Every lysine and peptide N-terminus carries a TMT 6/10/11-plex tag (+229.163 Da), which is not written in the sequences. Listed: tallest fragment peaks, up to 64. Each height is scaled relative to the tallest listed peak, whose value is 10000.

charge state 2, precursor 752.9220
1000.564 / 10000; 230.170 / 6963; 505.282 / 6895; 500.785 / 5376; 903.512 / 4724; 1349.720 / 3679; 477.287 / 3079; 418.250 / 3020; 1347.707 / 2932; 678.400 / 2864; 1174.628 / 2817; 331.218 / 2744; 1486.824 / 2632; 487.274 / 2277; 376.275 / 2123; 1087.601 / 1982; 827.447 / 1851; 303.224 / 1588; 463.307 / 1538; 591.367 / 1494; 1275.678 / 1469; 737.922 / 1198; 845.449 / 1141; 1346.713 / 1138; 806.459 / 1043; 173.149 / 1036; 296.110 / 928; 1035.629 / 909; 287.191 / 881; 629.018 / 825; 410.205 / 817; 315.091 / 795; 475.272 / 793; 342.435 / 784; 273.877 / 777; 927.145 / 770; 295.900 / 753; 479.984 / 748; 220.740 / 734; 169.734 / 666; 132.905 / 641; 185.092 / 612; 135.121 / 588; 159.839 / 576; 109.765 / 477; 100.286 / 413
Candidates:
  TSSPPQSQSK [99%]
Modifications: only the fixed ones
Chemical formula: C58[13C]8H111N15[15N]2O22
Calculated monoisotopic mass: 1503.8299 Da
Cleavages seen: 9 of 9
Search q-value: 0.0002
Residues whose order the peaks leave open: none
Ions assigned: {"185.092": "int. SP", "230.170": "whole tag", "303.224": "a1", "331.218": "b1", "376.275": "y1", "410.205": "int. SPPQ", "418.250": "b2", "463.307": "y2", "477.287": "a3", "487.274": "b3-H2O", "500.785": "y7++", "505.282": "b3", "591.367": "y3", "678.400": "y4", "806.459": "y5", "827.447": "b6", "903.512": "y6", "1000.564": "y7", "1087.601": "y8", "1174.628": "y9"}

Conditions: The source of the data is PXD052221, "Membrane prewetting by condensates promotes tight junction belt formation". Sampled organism(s): Canis lupus familiaris. Conditions of this sample: strain: MDCK-II. Protease used: trypsin. The mass spectrometer used for acquisition was Orbitrap Fusion Lumos.